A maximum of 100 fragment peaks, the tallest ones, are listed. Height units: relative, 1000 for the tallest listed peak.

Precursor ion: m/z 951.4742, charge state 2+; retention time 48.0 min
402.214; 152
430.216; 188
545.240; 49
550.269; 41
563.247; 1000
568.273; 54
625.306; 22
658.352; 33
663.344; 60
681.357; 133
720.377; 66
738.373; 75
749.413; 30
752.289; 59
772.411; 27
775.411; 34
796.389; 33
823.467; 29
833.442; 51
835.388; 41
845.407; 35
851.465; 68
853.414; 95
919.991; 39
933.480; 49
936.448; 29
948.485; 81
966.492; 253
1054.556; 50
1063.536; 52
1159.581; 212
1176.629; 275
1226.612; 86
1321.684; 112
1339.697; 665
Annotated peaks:
y6-H2O: 545.240
y6: 563.247
b8-H2O: 663.344
b8: 681.357
b9: 738.373
a10: 823.467
b10: 851.465
y9: 936.448
b11-H2O: 948.485
b11: 966.492
b12: 1063.536
b13: 1176.629
b14-H2O: 1321.684
b14: 1339.697
Possible identities: {"IGGGPLGEGLDPLYPGGAFD": "90%"}
PTMs: none
Chemical formula: C87H128N20O28
Calculated monoisotopic mass: 1900.9207 Da
Precursor mass error: +6.9 ppm
Cleavages seen: 7 of 19
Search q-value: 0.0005
Precursor neutral mass: 1900.934 Da

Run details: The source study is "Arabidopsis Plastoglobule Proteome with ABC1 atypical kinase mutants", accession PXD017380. The sample derives from Arabidopsis thaliana. Sample conditions: strain: Col-0; time: 2.5 weeks growth; medium: soil, 16 hour photoperiod. Proteolytic enzyme: trypsin. MS/MS acquired on Q Exactive.